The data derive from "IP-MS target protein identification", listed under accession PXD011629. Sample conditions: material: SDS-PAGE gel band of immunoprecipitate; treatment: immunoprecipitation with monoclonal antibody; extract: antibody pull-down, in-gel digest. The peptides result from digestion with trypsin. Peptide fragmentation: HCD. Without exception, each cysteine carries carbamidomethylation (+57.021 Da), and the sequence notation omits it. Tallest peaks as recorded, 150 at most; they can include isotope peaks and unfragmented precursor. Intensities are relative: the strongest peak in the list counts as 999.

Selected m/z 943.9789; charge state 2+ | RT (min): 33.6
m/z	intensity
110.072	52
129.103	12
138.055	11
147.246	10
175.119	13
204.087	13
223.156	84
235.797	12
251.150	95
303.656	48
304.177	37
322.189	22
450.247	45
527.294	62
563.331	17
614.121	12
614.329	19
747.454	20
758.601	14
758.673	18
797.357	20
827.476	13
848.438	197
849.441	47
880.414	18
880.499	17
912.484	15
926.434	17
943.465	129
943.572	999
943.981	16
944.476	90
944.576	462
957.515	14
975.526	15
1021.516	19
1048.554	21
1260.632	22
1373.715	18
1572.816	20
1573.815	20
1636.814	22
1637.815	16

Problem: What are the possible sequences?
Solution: HLAQLM(ox)ESIPHSPGPTR
Chance of being right: 99%

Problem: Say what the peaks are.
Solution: {"848.438": "y8", "251.150": "b2", "223.156": "a2", "527.294": "y5", "110.072": "imm H", "849.441": "y8+i", "450.247": "b4", "304.177": "b3-H2O", "322.189": "b3", "1636.814": "y15", "1260.632": "y12-CH4SO", "1048.554": "y10", "1573.815": "y15-CH4SO+i", "1572.816": "y15-CH4SO", "614.329": "y6", "1021.516": "b9-H2O", "1373.715": "y13-CH4SO", "563.331": "b5", "926.434": "b8", "1637.815": "y15+i", "943.981": "p^2", "975.526": "b9-CH4SO", "175.119": "y1"}

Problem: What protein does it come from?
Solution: Glutaminyl-peptide cyclotransferase-like protein (QPCTL, Q9NXS2, Homo sapiens), residues 242 to 258.

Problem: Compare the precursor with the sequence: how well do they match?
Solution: The computed m/z is 943.9807; the error is therefore -1.9 ppm.

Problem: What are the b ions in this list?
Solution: b2, b3, b4, b5 and b8.